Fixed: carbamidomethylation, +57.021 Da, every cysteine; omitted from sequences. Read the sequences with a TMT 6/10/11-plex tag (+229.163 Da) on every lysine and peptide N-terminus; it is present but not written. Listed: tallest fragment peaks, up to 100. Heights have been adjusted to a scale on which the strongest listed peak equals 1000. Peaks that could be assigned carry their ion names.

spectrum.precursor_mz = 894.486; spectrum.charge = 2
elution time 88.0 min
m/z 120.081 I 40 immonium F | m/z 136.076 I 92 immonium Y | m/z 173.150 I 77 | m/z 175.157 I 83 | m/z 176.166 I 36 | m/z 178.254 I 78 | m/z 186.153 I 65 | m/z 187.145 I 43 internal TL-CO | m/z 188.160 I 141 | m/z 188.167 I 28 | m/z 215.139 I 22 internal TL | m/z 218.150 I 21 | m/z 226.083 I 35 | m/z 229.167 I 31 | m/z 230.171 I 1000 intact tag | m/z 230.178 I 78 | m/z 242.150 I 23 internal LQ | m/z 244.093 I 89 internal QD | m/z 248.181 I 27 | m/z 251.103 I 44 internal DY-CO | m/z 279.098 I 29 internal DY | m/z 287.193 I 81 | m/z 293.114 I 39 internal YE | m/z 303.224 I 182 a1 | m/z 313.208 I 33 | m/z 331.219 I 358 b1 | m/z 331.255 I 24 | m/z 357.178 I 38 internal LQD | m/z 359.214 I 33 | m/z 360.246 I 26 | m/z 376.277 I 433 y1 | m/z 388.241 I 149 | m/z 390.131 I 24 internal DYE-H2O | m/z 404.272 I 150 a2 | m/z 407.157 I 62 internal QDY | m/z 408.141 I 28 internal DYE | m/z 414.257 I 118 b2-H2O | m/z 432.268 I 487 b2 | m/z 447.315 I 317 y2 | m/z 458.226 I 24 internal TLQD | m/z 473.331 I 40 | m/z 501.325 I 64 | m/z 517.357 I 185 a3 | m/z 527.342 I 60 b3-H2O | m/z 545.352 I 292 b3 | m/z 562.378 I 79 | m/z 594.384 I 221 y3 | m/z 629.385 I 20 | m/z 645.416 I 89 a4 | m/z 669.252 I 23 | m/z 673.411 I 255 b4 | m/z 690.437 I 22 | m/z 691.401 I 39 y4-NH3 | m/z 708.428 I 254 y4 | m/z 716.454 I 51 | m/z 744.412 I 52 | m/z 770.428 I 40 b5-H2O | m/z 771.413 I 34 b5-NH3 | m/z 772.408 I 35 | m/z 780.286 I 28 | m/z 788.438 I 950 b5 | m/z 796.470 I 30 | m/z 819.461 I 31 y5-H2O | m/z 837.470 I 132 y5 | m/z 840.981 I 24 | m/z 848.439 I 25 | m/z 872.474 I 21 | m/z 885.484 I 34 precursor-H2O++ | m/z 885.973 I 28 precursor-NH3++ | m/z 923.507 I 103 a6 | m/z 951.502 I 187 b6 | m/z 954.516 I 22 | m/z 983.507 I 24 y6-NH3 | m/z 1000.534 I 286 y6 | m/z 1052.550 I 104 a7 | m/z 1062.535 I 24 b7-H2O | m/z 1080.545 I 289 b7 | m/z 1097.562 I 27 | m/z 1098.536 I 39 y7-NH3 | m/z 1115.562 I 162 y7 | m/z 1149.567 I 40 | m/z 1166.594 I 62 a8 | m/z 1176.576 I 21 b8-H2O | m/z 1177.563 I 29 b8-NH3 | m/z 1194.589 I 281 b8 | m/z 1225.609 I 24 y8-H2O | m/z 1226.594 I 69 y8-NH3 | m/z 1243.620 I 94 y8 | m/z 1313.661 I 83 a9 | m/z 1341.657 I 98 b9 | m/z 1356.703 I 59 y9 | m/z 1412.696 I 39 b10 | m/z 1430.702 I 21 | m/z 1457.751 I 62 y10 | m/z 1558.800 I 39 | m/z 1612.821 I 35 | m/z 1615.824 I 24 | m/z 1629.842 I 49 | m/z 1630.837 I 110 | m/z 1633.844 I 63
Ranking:
1. TTLQDYENFAK (confidence 99%)
Mods: only the fixed ones; Calculated monoisotopic mass: 1786.9507 Da; Share of listed intensity explained: 81%; Backbone bonds with an ion: 10 of 10; Protein: Glycine betaine methyltransferase (mtgB, Q24SP7)

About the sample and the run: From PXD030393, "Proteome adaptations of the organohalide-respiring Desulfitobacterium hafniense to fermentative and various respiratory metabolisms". Biological source: Desulfitobacterium hafniense DCB-2. Recorded for this sample: strain: DCB-2; material: cells; extract: OFF-Gel peptide fraction; fraction: 02. The proteins were cleaved with trypsin. Recorded with HCD fragmentation (instrument: Orbitrap Fusion Lumos).